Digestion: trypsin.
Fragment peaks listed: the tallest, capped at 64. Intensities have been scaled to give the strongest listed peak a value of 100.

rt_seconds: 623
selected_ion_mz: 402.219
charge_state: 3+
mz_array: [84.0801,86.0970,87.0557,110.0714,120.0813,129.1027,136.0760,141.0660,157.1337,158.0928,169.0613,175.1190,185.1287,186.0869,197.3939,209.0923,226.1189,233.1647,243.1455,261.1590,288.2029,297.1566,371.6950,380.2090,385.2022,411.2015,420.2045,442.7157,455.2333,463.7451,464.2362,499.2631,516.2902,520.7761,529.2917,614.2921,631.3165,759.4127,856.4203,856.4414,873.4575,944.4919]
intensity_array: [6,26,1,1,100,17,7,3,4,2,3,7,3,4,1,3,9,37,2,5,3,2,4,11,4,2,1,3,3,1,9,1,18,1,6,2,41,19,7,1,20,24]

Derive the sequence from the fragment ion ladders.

The 3+ precursor ion, m/z 402.219, has neutral mass 1203.635 Da.

From a start of water plus a proton (19.018), the y ions read from the C-terminal end:
y1 175.1190: +156.1012 = R
y2 288.2029: +113.0839 = L/I
y4 516.2902: +228.0873 = a mass that would fit M + P, or N + N
y5 631.3165: +115.0263 = D
y6 759.4127: +128.0962 = K
y7 873.4575: +114.0448 = N
y8 944.4919: +71.0344 = A
Last y ion to whole peptide (MH+): 260.15 = a mass that would fit F + L/I

Reading, N- to C-terminus: [gap 260.15]ANKD[gap 228.0873]LR (unresolved stretches are given as masses). I and L are not distinguished.

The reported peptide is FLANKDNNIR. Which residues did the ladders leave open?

FL accounts for the 260.15 gap (calc. 260.152).
NN accounts for the 228.0873 gap (calc. 228.086).
Peptide mass: 1203.636 Da (calculated).

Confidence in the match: 0.99
Peak identities: imm. K-NH3 84.0801, imm. L/I 86.0970, imm. N 87.0557, imm. F 120.0813, int(LA-CO) 157.1337, y1-NH3 158.0928, y1 175.1190, int(LA) 185.1287, int(AN) 186.0869, a2 233.1647, int(NK) 243.1455, b2 261.1590, y2 288.2029, y6-NH3++ 371.6950, y6++ 380.2090, y8-H2O++ 463.7451, y8-NH3++ 464.2362, y4-NH3 499.2631, y4 516.2902, y9-NH3++ 520.7761, y9++ 529.2917, y5-NH3 614.2921, y5 631.3165, y6 759.4127, y7-NH3 856.4203, y7 873.4575, y8 944.4919